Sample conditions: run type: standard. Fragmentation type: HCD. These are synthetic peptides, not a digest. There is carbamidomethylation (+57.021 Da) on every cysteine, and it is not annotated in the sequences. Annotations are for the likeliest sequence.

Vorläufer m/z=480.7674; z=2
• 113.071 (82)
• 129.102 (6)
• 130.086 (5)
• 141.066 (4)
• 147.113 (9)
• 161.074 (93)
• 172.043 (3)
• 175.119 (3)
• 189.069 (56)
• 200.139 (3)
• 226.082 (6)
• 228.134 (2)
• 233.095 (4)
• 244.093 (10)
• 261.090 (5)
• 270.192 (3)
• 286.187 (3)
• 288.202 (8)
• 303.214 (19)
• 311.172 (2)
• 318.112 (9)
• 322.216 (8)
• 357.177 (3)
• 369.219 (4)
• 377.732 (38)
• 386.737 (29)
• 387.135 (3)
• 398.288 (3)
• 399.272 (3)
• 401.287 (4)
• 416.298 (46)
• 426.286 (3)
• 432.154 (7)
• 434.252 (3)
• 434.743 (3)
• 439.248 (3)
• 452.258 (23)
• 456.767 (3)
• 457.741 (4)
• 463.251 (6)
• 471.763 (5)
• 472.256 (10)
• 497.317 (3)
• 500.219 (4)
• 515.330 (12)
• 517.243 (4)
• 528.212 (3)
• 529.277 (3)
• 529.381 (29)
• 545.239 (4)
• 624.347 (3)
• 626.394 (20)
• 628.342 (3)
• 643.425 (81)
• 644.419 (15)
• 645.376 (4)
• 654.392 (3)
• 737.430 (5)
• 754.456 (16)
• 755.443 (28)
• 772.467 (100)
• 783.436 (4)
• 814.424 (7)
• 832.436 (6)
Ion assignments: 129.10 [y1-H2O]; 130.09 [y1-NH3]; 147.11 [y1]; 161.07 [a2]; 189.07 [b2]; 200.14 [internal-NI-CO]; 226.08 [internal-EN-H2O]; 228.13 [internal-NI]; 233.10 [internal-ME-CO]; 244.09 [internal-EN]; 261.09 [internal-ME]; 270.19 [internal-LR]; 286.19 [y2-NH3]; 303.21 [y2]; 318.11 [b3]; 322.22 [y5^2]; 357.18 [internal-ENI]; 377.73 [y6-H2O^2]; 386.74 [y6^2]; 398.29 [y3-H2O]; 399.27 [y3-NH3]; 416.30 [y3]; 432.15 [b4]; 452.26 [y7^2]; 471.76 [prec-H2O^2]; 472.26 [prec-NH3^2]; 497.32 [internal-NILR]; 517.24 [a5]; 528.21 [b5-NH3]; 529.38 [y4]; 545.24 [b5]; 626.39 [y5-NH3]; 643.43 [y5]; 754.46 [y6-H2O]; 755.44 [y6-NH3]; 772.47 [y6]; 814.42 [b7]
Peptide: GMENILRK [near certain]
PTMs: none | Elemental formula: C40H73N13O12S | Explained intensity: 78% | Neutral mass: 959.520 Da | Residues the ladder does not order: none